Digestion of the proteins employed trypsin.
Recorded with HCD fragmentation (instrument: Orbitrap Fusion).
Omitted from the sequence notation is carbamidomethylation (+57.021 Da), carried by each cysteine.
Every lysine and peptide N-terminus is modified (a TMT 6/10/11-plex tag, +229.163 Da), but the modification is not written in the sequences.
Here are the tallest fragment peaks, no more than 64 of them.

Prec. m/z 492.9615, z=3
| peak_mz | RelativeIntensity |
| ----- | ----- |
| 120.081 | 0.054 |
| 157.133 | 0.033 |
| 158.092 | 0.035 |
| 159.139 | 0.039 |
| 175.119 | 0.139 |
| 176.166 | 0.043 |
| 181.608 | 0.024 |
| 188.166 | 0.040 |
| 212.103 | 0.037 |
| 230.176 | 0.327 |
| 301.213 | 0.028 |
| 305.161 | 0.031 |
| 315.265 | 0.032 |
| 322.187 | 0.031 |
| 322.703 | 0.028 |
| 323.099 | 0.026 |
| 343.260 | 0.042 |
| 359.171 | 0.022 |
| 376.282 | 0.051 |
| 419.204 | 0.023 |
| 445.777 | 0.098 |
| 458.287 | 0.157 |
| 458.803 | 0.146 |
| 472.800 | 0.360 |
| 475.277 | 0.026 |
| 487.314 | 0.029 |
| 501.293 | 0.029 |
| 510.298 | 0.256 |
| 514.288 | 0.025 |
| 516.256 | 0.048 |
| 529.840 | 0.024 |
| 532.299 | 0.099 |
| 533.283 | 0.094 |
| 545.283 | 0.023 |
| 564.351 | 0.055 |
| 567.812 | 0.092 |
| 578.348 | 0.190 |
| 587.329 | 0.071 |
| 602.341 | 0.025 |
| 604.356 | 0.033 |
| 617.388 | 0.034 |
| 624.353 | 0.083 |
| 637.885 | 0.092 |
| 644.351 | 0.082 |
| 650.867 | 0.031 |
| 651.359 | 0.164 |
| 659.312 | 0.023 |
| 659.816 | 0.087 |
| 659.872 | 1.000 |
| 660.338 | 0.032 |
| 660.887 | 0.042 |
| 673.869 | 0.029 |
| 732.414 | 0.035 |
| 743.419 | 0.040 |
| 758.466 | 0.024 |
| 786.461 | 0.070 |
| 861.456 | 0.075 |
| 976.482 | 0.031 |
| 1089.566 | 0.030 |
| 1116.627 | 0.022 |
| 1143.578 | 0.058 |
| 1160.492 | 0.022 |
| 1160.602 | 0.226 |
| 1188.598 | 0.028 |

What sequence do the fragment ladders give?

The precursor sits at m/z 492.9615 with charge 3+, so the neutral mass is 1475.863 Da.

y ions, from the C-terminus, starting at water plus a proton (19.018):
y1 175.119: +156.101 = R
y2 322.187: +147.068 = F
y4 533.283: +211.096 = a gap consistent with N + P
The last y ion falls 943.59 short of MH+, which corresponds to residues left unassigned

b series, read from the N-terminus, starting from a proton (1.007):
b1 343.260: +342.253 = L/I with the terminal +229.16
b2 458.287: +115.027 = D
b3 587.329: +129.042 = E

Across the two ladders, b 587.329 to the complement of y 533.283: 357.27 = K(+229.16)

These singly charged ions give only part of the sequence: LDEK[gap 211.096]FR. Any L could be I.

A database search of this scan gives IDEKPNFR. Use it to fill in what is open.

PN weighs 211.096, for the gap of 211.096.
Whole peptide: calculated 1475.850 Da, measured 1475.863.

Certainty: secure, 99%
Assigned peaks: 472.800 (b4++); 510.298 (y6++); 578.348 (b6++); 458.287 (b2); 175.119 (y1); 445.777 (y5++); 533.283 (y4); 567.812 (y7++); 587.329 (b3); 120.081 (Imm-F); 516.256 (y4-NH3); 343.260 (b1); 158.092 (y1-NH3); 315.265 (a1); 322.187 (y2); 305.161 (y2-NH3); 501.293 (y6-H2O++); 602.341 (internal DEK); 419.204 (y3-NH3); 1116.627 (y7-H2O); 359.171 (internal PNF)